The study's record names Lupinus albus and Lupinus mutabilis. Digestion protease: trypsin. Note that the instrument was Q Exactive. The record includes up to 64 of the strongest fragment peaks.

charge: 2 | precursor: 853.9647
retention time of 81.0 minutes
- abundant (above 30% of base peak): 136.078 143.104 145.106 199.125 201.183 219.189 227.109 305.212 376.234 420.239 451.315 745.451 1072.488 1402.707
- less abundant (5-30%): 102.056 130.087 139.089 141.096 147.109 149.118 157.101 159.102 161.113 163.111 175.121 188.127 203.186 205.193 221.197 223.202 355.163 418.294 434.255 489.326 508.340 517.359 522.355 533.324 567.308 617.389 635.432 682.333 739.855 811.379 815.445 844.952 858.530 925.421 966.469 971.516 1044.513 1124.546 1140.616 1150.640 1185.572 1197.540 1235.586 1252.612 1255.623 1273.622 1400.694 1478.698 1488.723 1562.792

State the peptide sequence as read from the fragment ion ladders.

Precursor m/z 853.9647 at 2+ works out to 1705.915 Da neutral mass.

Start at 19.018 (water plus a proton) and follow the y series from the C-terminus:
y1 451.315: +432.297 = K(+304.21)
y2 522.355: +71.040 = A
y3 635.432: +113.077 = L/I
y? 1140.616: +505.184 = a gap, left open
The last y ion falls 566.31 short of MH+, which corresponds to a gap that may be C(+45.99) + L/I, or D + F, or M + M, after taking off the terminal +304.21 (this step gives no order)

b ladder as read from the N-terminus, with a proton (1.007) as the base:
b2 567.308: +566.301 = a gap that may be C(+45.99) + L/I, or D + F, or M + M, after taking off the terminal +304.21 (this step gives no order)
b3 682.333: +115.025 = D
b4 811.379: +129.046 = E
b5 925.421: +114.042 = N
b6 1072.488: +147.067 = F
b7 1185.572: +113.084 = L/I
From the final b ion to the whole peptide (MH+ minus water): 503.34 = a gap that may be A + K(+304.21) (this step gives no order)

Result: <gap 566.301>DENFLAK[iTRAQ8plex], incomplete where a mass is shown. Any L could be I.

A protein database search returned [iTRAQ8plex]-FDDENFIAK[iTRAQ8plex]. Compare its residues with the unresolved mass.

566.301 = [iTRAQ8plex]-FD (calculated 566.301)
Total: 1705.914 Da calculated, 1705.915 Da from the precursor.

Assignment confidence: confident, 99%
What each peak is: y1 (451.32) | cleaved tag (305.21) | b6 (1072.49) | b2 (567.31) | y2 (522.36) | b3 (682.33) | b5 (925.42) | b7 (1185.57) | precursor-H2O++ (844.95) | b4 (811.38) | y7 (1140.62) | imm(E) (102.06) | y3 (635.43)